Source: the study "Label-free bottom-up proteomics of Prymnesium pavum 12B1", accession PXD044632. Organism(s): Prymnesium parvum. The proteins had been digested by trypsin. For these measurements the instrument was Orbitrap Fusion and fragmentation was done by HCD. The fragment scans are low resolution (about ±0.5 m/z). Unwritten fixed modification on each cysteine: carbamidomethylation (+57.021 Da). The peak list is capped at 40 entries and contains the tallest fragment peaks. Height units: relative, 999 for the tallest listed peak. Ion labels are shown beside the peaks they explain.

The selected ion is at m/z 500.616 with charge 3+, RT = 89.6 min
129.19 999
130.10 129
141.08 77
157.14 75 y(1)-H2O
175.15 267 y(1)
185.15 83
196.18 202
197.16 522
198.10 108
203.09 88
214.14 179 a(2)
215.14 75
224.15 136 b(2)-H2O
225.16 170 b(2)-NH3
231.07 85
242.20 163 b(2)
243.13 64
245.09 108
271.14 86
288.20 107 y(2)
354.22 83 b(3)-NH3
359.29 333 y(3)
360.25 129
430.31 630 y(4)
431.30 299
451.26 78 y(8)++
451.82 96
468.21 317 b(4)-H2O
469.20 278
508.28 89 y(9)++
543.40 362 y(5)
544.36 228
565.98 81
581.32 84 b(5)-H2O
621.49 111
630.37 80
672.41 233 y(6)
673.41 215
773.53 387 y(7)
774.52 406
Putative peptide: QLEDLKTELAALR
Est. probability: 0.99
Mods: none; Calculated monoisotopic mass: 1498.8355 Da; Share of listed intensity explained: 45%; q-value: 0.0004; Protein's organism: Prymnesium parvum; Neutral mass: 1498.826 Da; Residues the ladder does not order: Q1-L2, E3-D4